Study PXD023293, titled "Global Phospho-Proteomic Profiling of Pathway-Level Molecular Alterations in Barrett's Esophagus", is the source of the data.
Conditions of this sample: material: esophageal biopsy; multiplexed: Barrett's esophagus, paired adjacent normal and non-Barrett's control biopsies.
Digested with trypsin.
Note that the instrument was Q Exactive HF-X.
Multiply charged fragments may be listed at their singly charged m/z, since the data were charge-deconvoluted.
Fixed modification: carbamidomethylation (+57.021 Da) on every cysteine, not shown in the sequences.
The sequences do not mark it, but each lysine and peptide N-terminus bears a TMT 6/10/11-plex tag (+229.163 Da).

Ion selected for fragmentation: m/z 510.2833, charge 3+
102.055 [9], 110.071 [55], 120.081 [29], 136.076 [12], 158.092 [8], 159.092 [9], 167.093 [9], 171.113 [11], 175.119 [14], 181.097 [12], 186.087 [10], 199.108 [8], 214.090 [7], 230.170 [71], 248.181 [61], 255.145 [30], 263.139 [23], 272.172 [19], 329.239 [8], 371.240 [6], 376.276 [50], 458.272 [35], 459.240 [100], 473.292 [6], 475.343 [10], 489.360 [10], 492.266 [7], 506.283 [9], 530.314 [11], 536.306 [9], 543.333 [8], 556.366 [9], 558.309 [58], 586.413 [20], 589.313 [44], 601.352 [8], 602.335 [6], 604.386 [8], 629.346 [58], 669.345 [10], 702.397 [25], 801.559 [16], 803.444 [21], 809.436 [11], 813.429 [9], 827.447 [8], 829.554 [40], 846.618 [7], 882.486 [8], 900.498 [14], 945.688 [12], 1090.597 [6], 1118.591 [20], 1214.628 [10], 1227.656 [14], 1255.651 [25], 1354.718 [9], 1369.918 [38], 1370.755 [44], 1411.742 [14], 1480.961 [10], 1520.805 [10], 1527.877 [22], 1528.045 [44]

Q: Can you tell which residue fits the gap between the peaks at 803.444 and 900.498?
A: The step is 97.054; proline (P) has residue mass 97.053 and matches it.

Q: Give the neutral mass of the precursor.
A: Using (m/z − 1.00728) × 3, the mass is 1527.828 Da.

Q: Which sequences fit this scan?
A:
1) NDVAPTLMSVPR (confidence 0.99)

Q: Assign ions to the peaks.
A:
* 175.119 = y_1
* 272.172 = y_2
* 371.240 = y_3
* 458.272 = y_4
* 589.313 = y_5
* 702.397 = y_6
* 803.444 = y_7
* 900.498 = y_8
* 459.240 = b_2
* 558.309 = b_3
* 629.346 = b_4
* 827.447 = b_6
* 1354.718 = b_11
* 158.092 = y_1-NH3
* 255.145 = y_2-NH3
* 882.486 = y_8-H2O
* 809.436 = b_6-H2O
* 530.314 = a_3
* 601.352 = a_4
* 230.170 = cleaved tag

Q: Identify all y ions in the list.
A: y1, y2, y3, y4, y5, y6, y7 and y8.

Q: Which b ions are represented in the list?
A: b2, b3, b4, b6 and b11.